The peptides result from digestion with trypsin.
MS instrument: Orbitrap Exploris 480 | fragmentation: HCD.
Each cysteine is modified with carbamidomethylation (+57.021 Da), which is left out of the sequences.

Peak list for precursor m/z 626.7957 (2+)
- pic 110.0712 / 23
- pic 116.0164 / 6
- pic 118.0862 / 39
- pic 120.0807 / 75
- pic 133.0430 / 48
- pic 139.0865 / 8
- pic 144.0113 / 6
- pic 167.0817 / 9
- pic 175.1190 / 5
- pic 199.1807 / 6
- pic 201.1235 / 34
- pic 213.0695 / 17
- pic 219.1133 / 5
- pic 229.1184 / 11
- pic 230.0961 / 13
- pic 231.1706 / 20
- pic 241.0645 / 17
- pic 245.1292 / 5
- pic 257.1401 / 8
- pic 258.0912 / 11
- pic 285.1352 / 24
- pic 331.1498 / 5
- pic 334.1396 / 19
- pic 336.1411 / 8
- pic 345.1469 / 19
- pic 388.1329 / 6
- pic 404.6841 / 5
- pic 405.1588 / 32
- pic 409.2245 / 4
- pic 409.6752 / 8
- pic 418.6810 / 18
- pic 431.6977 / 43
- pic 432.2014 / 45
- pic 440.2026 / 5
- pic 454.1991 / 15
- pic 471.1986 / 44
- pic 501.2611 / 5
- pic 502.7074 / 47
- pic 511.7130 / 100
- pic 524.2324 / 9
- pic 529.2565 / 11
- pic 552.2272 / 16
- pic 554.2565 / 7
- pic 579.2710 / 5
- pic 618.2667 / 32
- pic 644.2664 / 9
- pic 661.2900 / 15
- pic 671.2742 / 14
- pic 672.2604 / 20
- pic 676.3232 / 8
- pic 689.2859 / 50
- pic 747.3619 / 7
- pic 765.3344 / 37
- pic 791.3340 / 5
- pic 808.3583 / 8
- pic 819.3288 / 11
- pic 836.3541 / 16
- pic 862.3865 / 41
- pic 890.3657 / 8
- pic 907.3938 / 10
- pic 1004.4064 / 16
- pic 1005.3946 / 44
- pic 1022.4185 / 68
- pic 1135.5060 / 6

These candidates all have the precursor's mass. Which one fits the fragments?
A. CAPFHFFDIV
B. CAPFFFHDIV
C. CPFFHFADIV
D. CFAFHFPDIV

Choice C, CPFFHFADIV. The b and y ions that match come to 7 for A, 7 for B, 14 for C and 7 for D.

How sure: 99%
Explained peaks: imm(H) (110.0712) | y1 (118.0862) | imm(F) (120.0807) | a1 (133.0430) | internal-DI-CO (201.1235) | internal-FA (219.1133) | internal-DI (229.1184) | a2 (230.0961) | y2 (231.1706) | internal-PF (245.1292) | internal-FH-CO (257.1401) | b2 (258.0912) | internal-FH (285.1352) | internal-FAD (334.1396) | b5-H2O++ (336.1411) | b5++ (345.1469) | b3 (405.1588) | b6-H2O++ (409.6752) | b6++ (418.6810) | internal-FFH (432.2014) | b7++ (454.1991) | internal-HFAD (471.1986) | b8-H2O++ (502.7074) | b8++ (511.7130) | a4 (524.2324) | internal-PFFH (529.2565) | b4 (552.2272) | internal-FFHF (579.2710) | a5 (661.2900) | b5-H2O (671.2742) | internal-PFFHF (676.3232) | b5 (689.2859) | internal-PFFHFA (747.3619) | a6 (808.3583) | b6 (836.3541) | b7 (907.3938) | b8-H2O (1004.4064) | b8 (1022.4185) | b9 (1135.5060)